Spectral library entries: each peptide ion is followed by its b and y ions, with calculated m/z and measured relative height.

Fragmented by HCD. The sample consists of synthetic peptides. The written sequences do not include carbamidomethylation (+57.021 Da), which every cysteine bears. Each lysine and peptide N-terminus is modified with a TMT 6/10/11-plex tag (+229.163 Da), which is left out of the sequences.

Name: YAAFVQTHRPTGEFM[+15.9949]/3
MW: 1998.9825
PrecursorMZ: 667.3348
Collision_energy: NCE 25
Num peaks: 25
166.053 100 y1+
313.122 59 y2+
393.234 5 b1+
464.271 3 b2+
495.727 13 y8++
499.186 3 y4+
535.308 27 b3+
546.251 12 y9++
574.309 9 b8++
610.280 7 y10++
652.359 83 b9++
659.814 6 y11++
682.376 76 b4+
697.286 27 y6+
751.409 9 b11++
779.920 10 b12++
781.445 29 b5+
844.441 79 b13++
853.387 14 y7+
909.503 15 b6+
917.976 43 b14++
990.446 14 y8+
1010.551 7 b7+
1091.494 14 y9+
1219.552 3 y10+

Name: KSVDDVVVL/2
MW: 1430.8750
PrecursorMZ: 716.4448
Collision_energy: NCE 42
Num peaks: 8
231.170 2 y2+
444.781 9 b4++
502.295 100 b5++
551.829 15 b6++
601.363 5 b7++
888.555 1 b4+
1003.582 8 b5+
1102.651 2 b6+

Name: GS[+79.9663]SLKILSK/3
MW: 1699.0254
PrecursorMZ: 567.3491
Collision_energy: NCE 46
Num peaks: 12
287.192 56 b1+
376.276 66 y1+
454.190 4 b2+
463.308 100 y2+
506.286 7 b5++
523.871 18 y5++
541.222 3 b3+
576.392 85 y3+
580.413 10 y6++
623.929 12 y7++
654.306 3 b4+
689.476 46 y4+

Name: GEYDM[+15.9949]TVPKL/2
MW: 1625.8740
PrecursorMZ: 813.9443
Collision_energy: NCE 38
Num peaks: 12
287.192 8 b1+
416.234 23 b2+
489.360 4 y2+
579.298 8 b3+
586.413 100 y3+
685.481 20 y4+
694.325 38 b4+
748.397 3 b9++
786.529 5 y5+
841.360 2 b5+
942.408 5 b6+
1041.476 5 b7+

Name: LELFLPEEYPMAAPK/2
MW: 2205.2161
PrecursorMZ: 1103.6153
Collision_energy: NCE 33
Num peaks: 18
343.254 17 b1+
376.276 11 y1+
472.297 39 b2+
473.328 100 y2+
544.366 24 y3+
585.381 45 b3+
615.403 12 y4+
732.449 80 b4+
746.443 1 y5+
843.496 28 y6+
845.533 66 b5+
1006.559 7 y7+
1071.629 4 b7+
1200.671 11 b8+
1361.697 21 y10+
1363.735 9 b9+
1474.781 2 y11+
1734.934 2 y13+

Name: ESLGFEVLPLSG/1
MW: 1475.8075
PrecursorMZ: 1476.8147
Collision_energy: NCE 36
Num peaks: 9
359.213 20 b1+
373.208 4 y4+
446.245 24 b2+
559.329 16 b3+
616.350 29 b4+
763.419 30 b5+
892.461 100 b6+
991.530 39 b7+
1104.614 11 b8+